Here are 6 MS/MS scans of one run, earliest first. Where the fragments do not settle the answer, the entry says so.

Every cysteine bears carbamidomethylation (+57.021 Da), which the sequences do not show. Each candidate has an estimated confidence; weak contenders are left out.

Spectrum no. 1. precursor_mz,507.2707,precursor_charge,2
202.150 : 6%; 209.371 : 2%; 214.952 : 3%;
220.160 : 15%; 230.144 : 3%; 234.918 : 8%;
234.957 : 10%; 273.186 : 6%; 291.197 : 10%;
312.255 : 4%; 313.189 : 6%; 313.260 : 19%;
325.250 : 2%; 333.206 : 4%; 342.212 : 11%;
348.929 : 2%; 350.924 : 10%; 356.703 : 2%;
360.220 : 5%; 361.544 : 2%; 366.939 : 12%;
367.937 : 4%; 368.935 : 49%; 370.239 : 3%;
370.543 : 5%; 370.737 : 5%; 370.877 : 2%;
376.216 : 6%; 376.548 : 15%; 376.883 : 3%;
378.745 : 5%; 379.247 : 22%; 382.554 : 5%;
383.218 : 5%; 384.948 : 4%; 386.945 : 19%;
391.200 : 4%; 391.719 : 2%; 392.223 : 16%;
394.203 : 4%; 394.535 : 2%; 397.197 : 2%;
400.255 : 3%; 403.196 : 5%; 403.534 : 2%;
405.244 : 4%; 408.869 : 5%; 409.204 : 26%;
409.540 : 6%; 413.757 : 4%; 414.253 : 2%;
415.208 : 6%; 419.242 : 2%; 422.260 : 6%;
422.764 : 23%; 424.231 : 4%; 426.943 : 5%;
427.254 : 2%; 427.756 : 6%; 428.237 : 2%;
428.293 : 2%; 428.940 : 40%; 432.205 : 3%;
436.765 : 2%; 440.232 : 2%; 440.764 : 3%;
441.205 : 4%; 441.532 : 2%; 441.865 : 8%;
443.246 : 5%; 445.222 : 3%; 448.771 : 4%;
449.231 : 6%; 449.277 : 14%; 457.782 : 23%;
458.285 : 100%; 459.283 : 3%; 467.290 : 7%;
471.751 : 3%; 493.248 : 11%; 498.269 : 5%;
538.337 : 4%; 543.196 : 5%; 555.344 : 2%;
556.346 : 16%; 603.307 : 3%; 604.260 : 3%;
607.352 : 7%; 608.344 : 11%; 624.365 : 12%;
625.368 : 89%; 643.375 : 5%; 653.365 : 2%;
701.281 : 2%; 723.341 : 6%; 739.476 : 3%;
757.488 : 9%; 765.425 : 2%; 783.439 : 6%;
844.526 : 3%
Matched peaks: 273.186 b3-H2O, 291.197 b3, 313.189 y5-H3PO4 2+, 313.260 y2, 360.220 b4-H3PO4, 379.247 y6-H3PO4 2+, 383.218 b7-H3PO4 2+, 422.764 y7-H3PO4 2+, 428.237 y6 2+, 432.205 b7 2+, 458.285 p-H3PO4 2+, 471.751 y7 2+, 498.269 p-H2O 2+, 538.337 y4-H2O, 556.346 y4, 603.307 b6-H3PO4, 625.368 y5-H3PO4, 701.281 b6, 723.341 y5, 757.488 y6-H3PO4, 765.425 b7-H3PO4, 844.526 y7-H3PO4
Match: ASK(+4.03)S(+79.97)QDR(+6.02)K(+4.03) [secure, 99%]
Explained intensity: 39% | Cleavages seen: 6 of 7 | From protein: Scaffold attachment factor B1 (SAFB, Q15424) | Protein positions: 586-593 | Residues whose order the peaks leave open: Q5-D6

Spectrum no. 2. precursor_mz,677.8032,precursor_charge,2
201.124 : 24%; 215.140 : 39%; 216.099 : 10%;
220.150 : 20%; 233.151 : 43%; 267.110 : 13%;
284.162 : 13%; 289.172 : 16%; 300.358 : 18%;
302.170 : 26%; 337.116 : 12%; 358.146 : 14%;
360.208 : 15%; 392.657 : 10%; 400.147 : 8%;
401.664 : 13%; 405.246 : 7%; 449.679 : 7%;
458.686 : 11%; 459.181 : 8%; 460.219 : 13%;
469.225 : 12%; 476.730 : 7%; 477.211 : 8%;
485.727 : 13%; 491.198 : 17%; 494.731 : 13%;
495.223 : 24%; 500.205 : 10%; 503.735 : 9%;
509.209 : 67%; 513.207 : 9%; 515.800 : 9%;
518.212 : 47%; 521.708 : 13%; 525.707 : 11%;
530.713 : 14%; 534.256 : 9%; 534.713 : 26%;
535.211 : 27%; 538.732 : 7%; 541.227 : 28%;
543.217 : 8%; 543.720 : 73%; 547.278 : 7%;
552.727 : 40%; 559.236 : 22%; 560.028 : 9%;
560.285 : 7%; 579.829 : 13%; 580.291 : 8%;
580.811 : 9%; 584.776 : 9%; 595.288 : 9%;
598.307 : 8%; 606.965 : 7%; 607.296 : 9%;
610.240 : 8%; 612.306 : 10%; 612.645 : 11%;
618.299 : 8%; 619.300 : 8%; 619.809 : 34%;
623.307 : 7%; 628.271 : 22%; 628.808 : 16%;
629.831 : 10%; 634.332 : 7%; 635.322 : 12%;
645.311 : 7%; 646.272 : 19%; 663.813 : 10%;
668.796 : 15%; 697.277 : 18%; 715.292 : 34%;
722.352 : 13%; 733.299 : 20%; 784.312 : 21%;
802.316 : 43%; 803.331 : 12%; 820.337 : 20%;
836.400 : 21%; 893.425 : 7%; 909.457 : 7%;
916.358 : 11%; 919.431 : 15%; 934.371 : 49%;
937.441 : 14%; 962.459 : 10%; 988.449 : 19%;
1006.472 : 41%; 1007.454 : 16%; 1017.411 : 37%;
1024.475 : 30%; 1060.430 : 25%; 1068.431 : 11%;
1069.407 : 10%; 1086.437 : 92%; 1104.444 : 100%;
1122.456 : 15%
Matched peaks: 201.124 int. SL, 215.140 y2-H2O, 216.099 int. NT, 220.150 b2, 233.151 y2, 289.172 b3-H3PO4, 302.170 y3-H2O, 358.146 b7-H2O 2+, 360.208 b4-H3PO4, 401.664 b8-H2O 2+, 458.686 b9-H2O 2+, 459.181 b9-NH3 2+, 469.225 b10-H3PO4 2+, 509.209 b10-H2O 2+, 518.212 b10 2+, 541.227 b5-H2O, 552.727 b11-H2O 2+, 559.236 b5, 628.808 p-H3PO4 2+, 635.322 b7-H3PO4, 646.272 b6, 668.796 p-H2O 2+, 715.292 b7-H2O, 722.352 b8-H3PO4, 733.299 b7, 802.316 b8-H2O, 820.337 b8, 836.400 b9-H3PO4, 916.358 b9-H2O, 934.371 b9, 937.441 b10-H3PO4, 1017.411 b10-H2O, 1024.475 b11-H3PO4, 1104.444 b11-H2O, 1122.456 b11
Match: R(+6.02)GS(+79.97)ATSSSNTSLT [secure, 98%]
Explained intensity: 49% | Cleavages seen: 8 of 12 | From protein: Fibronectin type III and SPRY domain-containing protein 1 (FSD1, Q9BTV5) | Protein positions: 484-496 | Residues whose order the peaks leave open: R1-G2, S3-T5, L12-T13

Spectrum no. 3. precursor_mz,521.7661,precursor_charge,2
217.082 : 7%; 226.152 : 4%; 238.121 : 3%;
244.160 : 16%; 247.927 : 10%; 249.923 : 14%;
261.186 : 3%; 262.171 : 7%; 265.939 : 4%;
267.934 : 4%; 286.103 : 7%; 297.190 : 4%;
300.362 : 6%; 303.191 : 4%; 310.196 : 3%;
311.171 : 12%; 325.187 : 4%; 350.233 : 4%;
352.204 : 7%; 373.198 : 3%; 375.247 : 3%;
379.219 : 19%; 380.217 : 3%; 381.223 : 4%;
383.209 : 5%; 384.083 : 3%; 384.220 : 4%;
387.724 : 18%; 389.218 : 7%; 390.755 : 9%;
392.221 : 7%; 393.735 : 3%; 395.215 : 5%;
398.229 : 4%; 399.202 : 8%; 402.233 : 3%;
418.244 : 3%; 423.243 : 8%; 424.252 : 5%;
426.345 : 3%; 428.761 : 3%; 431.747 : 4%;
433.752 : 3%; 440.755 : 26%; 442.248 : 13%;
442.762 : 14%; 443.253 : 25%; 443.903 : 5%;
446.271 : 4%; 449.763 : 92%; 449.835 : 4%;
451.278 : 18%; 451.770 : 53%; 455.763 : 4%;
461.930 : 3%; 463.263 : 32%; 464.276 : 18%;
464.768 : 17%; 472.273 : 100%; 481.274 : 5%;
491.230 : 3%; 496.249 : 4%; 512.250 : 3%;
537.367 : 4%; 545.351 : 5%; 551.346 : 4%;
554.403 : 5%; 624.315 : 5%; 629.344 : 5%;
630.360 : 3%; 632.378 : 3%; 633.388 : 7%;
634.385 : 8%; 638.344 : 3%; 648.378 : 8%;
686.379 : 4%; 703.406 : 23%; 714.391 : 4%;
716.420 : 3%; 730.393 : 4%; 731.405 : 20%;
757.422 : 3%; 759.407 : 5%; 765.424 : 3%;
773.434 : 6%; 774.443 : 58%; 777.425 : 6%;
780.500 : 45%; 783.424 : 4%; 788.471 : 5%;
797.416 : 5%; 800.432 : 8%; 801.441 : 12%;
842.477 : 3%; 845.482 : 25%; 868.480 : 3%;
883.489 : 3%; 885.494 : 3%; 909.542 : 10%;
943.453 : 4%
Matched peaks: 261.186 y2-H2O, 262.171 y2-NH3, 311.171 b4-H3PO4, 350.233 y3, 352.204 y7-H3PO4 2+, 387.724 y8-H3PO4 2+, 423.243 y9-H3PO4 2+, 424.252 b5-H3PO4, 464.276 y4, 481.274 b6-H3PO4, 634.385 y6, 703.406 y7-H3PO4, 774.443 y8-H3PO4, 845.482 y9-H3PO4, 943.453 y9
Match: VAAS(+79.97)IGNAQK(+4.03) [secure, 99%]
Explained intensity: 20% | Cleavages seen: 4 of 9 | From protein: PDZ and LIM domain protein 1 (PDLIM1, O00151) | Protein positions: 247-256 | Residues whose order the peaks leave open: A2-S4, I5-G6, A8-K10

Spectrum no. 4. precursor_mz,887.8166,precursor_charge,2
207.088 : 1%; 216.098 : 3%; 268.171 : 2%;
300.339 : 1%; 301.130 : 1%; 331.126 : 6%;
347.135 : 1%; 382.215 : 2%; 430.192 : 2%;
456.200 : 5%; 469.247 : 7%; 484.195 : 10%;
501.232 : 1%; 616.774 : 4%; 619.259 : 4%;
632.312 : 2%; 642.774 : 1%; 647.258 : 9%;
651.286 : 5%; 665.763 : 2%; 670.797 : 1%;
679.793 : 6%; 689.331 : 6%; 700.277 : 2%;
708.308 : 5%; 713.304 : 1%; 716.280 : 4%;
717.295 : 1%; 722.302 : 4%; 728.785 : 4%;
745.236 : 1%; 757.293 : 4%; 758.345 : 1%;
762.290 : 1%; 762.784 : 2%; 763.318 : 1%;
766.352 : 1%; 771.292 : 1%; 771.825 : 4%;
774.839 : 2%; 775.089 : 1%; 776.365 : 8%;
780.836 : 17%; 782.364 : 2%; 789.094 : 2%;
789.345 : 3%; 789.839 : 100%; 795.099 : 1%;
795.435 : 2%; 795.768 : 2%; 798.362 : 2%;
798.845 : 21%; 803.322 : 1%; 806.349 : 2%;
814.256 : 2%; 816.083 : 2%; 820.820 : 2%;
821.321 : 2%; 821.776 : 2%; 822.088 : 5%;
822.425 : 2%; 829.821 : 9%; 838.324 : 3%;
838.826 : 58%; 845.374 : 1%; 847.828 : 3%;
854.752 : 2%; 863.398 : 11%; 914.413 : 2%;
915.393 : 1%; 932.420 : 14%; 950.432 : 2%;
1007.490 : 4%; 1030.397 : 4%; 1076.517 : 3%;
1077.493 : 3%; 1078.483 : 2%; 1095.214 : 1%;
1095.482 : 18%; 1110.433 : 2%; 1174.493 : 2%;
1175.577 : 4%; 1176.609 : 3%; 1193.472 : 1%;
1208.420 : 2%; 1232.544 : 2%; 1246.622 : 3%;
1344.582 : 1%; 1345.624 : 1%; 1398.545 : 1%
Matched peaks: 268.171 y2, 347.135 b4-H3PO4, 382.215 y3, 469.247 y4, 484.195 b5-H3PO4, 616.774 y11-H3PO4 2+, 632.312 y5, 647.258 b6-H3PO4, 665.763 y11 2+, 689.331 y6, 700.277 y12-H3PO4 2+, 728.785 y13-H3PO4 2+, 745.236 b6, 757.293 y14-H3PO4 2+, 776.365 y7, 814.256 b7-H3PO4, 838.826 p-H3PO4 2+, 863.398 y8, 932.420 y9-H3PO4, 1030.397 y9, 1095.482 y10-H3PO4, 1232.544 y11-H3PO4
Match: YGGS(+79.97)HYS(+79.97)SSGYSNSR(+6.02) [probable, 95%]
Explained intensity: 38% | Cleavages seen: 9 of 14 | From protein: Serine/arginine-rich splicing factor 8 (SRSF8, Q9BRL6) | Protein positions: 185-199 | Residues whose order the peaks leave open: Y1-S4, H5-Y6, S14-R15

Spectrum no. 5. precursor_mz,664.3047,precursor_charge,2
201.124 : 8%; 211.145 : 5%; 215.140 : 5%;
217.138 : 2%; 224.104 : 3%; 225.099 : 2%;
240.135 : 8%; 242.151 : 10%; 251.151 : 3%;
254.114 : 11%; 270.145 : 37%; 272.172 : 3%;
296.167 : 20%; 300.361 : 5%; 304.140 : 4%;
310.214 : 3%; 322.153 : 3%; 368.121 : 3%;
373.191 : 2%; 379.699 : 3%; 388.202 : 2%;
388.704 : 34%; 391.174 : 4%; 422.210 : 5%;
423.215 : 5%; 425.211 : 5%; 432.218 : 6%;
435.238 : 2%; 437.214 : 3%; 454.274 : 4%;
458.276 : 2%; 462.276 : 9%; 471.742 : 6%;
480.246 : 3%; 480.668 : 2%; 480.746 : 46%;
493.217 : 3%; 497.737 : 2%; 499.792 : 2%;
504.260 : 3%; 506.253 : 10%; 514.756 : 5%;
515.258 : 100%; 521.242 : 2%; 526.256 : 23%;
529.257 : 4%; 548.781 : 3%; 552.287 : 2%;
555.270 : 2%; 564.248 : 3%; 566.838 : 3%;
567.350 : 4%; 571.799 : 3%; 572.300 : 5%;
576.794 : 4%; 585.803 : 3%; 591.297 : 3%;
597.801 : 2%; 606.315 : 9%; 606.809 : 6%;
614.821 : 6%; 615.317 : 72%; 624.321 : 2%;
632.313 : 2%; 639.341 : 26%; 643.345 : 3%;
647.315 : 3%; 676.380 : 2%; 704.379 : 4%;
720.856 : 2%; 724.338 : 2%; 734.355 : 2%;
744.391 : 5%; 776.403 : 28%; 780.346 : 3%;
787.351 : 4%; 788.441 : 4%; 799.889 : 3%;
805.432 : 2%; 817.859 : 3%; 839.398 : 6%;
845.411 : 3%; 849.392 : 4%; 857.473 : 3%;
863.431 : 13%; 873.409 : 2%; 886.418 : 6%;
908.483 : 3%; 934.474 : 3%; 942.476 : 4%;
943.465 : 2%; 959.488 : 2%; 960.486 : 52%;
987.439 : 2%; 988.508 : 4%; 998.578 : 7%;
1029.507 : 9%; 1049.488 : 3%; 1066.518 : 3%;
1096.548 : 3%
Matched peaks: 201.124 b2, 215.140 int. LT, 225.099 int. SH, 251.151 int. HL, 270.145 b3-H3PO4, 296.167 y2, 304.140 int. PSH-H2O, 322.153 int. PSH, 368.121 b3, 379.699 y6-H2O 2+, 388.704 y6 2+, 423.215 y7-H2O 2+, 425.211 y3, 432.218 y7 2+, 435.238 int. PSHL, 471.742 y8-H2O 2+, 480.746 y8 2+, 515.258 y9-H3PO4 2+, 526.256 y4, 564.248 y9 2+, 571.799 y10-H3PO4 2+, 572.300 y10-H3PO4 2+ iso1, 591.297 b6-H3PO4, 615.317 p-H3PO4 2+, 639.341 y5, 704.379 b7-H3PO4, 776.403 y6, 805.432 b8-H3PO4, 845.411 y7-H2O, 863.431 y7, 934.474 b9-H3PO4, 942.476 y8-H2O, 943.465 y8-NH3, 960.486 y8, 1029.507 y9-H3PO4, 1049.488 b10-H3PO4
Match: SLS(+79.97)PSHLTEDR(+6.02) [secure, 99%]
Explained intensity: 69% | Cleavages seen: 8 of 10 | From protein: Zinc finger CCCH domain-containing protein 13 (ZC3H13, Q5T200) | Protein positions: 875-885 | Residues whose order the peaks leave open: S1-L2, D10-R11

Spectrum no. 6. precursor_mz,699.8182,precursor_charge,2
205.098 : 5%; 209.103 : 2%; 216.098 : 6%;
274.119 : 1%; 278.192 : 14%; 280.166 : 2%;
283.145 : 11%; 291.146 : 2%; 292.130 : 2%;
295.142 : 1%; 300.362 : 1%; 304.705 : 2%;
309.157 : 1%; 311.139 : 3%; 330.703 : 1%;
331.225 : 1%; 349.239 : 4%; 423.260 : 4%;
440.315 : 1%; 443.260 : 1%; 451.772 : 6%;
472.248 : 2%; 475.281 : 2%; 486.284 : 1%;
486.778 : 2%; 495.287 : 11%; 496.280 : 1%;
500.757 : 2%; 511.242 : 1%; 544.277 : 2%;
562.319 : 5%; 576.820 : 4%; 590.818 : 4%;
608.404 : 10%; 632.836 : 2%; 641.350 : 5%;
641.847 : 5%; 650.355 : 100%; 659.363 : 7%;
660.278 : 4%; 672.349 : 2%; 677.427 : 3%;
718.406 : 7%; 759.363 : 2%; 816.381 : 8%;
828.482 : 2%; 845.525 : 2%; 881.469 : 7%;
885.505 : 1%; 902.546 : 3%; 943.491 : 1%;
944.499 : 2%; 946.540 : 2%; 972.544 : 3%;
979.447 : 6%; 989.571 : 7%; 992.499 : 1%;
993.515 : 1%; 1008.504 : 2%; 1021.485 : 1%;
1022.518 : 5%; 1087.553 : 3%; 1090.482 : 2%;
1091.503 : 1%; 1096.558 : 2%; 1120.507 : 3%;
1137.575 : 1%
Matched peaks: 205.098 b2, 274.119 b3-H2O, 292.130 b3, 331.225 y3-H2O, 349.239 y3, 475.281 y5-H3PO4, 562.319 y6-H3PO4, 718.406 y8-H3PO4, 759.363 y7, 816.381 y8, 881.469 y9-H3PO4, 979.447 y9, 1090.482 y10-NH3, 1096.558 y11-H3PO4
Match: GFSQYGVSGS(+79.97)PTK(+4.03) [favoured, 80%]; alternatively GFSQYGVS(+79.97)GSPTK(+4.03) [outside chance, 15%]
Positional isomers that this scan does not fully resolve.
From protein: GATOR2 complex protein MIOS (MIOS, Q9NXC5) | Protein positions: 757-769

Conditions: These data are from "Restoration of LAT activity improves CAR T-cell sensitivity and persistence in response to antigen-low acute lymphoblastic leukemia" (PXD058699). The specimen is from Homo sapiens. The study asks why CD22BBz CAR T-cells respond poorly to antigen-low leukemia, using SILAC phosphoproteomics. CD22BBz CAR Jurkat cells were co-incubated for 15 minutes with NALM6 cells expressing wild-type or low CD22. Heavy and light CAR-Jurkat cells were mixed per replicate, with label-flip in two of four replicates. The digest was prepared with trypsin. For these measurements the instrument was Q Exactive HF-X and fragmentation was done by HCD.